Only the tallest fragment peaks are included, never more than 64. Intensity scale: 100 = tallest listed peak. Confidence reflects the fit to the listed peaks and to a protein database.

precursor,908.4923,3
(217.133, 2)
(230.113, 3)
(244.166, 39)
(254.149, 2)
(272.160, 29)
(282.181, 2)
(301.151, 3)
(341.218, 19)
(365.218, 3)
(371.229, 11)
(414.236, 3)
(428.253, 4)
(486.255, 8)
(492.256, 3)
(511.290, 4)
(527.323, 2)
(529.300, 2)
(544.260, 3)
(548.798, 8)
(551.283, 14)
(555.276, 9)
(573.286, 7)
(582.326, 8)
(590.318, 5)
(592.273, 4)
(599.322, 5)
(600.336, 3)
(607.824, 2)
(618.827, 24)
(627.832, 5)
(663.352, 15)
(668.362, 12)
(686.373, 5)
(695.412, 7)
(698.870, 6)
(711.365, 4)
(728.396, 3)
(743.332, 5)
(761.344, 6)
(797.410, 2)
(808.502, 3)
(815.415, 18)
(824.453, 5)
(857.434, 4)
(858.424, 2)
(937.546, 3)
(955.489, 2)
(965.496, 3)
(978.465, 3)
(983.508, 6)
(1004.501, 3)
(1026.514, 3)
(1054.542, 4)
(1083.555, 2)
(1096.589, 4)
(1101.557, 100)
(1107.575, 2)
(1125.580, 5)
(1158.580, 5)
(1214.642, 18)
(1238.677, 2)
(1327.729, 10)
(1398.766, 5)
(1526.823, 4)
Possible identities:
1. [Carbamidomethyl]-TIVDSIEPALTGAALIPFEQATSPPK: 70%
Labelled peaks:
1101.557 → y10
244.166 → y2
272.160 → b2
341.218 → y3
815.415 → b7
1214.642 → y11
551.283 → y10(2+)
668.362 → b6-H2O
371.229 → b3
1327.729 → y12
555.276 → b5-H2O
582.326 → y6-H2O
486.255 → b4
573.286 → b5
983.508 → b9
1398.766 → y13
686.373 → b6
857.434 → y8
711.365 → y7-NH3
511.290 → y5-H2O
428.253 → y4
1096.589 → b10
1526.823 → y15
728.396 → y7
1004.501 → y9
230.113 → int(TGA)
600.336 → y6
301.151 → int(QAT)
965.496 → b9-H2O
607.824 → y11(2+)
254.149 → b2-H2O
282.181 → int(PAL)
797.410 → b7-H2O
529.300 → y5
1083.555 → y10-H2O

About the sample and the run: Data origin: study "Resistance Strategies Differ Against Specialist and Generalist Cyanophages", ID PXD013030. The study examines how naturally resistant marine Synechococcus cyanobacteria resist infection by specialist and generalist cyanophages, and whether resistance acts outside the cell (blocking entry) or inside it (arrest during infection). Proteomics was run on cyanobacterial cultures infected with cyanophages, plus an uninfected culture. The sample: organism: Synechococcus; treatment: cyanophage infection. Digestion of the proteins employed trypsin. Mass spectrometer Q Exactive, fragmentation HCD.